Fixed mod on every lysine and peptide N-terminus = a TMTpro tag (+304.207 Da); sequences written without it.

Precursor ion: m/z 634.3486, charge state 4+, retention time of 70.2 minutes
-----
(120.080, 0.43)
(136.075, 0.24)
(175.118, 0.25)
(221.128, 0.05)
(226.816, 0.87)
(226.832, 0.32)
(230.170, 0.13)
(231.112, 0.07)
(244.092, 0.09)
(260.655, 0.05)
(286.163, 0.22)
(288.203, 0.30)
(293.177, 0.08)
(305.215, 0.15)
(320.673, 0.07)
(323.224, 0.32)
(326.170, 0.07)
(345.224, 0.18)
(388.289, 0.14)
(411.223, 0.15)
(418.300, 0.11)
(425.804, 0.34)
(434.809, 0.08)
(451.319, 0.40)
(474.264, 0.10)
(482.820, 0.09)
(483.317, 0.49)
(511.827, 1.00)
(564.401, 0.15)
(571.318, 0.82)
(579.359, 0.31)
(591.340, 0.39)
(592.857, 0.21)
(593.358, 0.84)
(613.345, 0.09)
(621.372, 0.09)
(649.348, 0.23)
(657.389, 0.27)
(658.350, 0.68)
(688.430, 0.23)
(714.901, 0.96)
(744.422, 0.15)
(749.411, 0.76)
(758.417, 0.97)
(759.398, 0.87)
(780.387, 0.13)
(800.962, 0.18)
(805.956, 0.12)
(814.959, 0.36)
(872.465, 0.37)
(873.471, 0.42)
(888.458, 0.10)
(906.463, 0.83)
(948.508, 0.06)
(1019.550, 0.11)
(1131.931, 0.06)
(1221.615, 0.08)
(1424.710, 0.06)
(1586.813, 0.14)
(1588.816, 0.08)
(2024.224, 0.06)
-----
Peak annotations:
mz,ion
120.080,Imm-F
136.075,Imm-Y
175.118,y1
244.092,int. QD
286.163,y5(2+)
305.215,intact tag
320.673,y6-H2O(2+)
326.170,int. PEV
345.224,y3
418.300,b1
425.804,b2(2+)
474.264,y4
483.317,b3(2+)
511.827,b4(2+)
571.318,y5
593.358,b5(2+)
657.389,b6(2+)
658.350,y6
714.901,b7(2+)
749.411,b8-H2O(2+)
758.417,b8(2+)
759.398,y7
805.956,b9-H2O(2+)
814.959,b9(2+)
888.458,y8-H2O
906.463,y8
1019.550,y9
1221.615,y11
Peptide: LKN[+0.9840]GYQDSLFTSPEVAR
Conf.: confident
Calculated monoisotopic mass: 2533.3673 Da | Precursor error: -0.8 ppm | Matched intensity: 64% | Bonds covered: 15 of 16 | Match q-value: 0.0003

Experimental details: Protein digestion was performed with trypsin. MS/MS acquired on Orbitrap Fusion Lumos.